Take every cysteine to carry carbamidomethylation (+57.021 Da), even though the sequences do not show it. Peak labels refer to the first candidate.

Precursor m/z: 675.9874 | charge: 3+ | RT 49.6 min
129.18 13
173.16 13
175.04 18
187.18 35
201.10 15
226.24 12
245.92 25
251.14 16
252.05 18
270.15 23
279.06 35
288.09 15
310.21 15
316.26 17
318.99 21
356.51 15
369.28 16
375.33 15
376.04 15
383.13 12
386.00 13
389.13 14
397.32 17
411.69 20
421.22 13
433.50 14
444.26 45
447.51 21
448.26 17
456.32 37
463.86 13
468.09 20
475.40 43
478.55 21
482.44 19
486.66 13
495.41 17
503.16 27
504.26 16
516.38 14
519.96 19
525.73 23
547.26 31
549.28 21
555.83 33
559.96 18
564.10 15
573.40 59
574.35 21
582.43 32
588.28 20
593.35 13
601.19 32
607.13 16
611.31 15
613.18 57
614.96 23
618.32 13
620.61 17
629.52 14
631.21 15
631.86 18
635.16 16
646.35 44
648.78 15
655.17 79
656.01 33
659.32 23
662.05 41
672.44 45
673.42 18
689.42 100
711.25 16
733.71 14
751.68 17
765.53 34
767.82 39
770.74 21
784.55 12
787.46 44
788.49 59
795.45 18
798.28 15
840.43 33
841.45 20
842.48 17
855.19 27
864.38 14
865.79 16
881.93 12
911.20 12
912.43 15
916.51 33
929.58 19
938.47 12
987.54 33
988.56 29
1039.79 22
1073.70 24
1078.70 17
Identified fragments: 573.40 y5 | 672.44 y6 | 444.26 y4 | 787.46 y7 | 456.32 b9^2+ | 187.18 a2 | 840.43 b8 | 555.83 b11^2+ | 916.51 y8 | 987.54 y9 | 574.35 y5 isotope | 841.45 b8 isotope | 673.42 y6 isotope | 369.28 y3-18 | 611.31 b6
Suggested sequence: DVSHGDTQAQAEDVEGVLR
Certainty: confident
Modifications: none
Error: +0.2 ppm
Source protein: GTPase HflX (hflX, A0A2N9AQC5)
Residues: 316-334
Species: Methylorubrum extorquens

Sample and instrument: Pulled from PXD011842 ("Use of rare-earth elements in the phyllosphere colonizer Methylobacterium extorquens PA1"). organism=Methylorubrum extorquens PA1. Sample details: strain: PA1; material: bacterial cells. The protease here was trypsin. Fragmentation by HCD; spectra measured on Orbitrap Fusion. Low-resolution MS/MS; allow 0.5 m/z on fragment masses.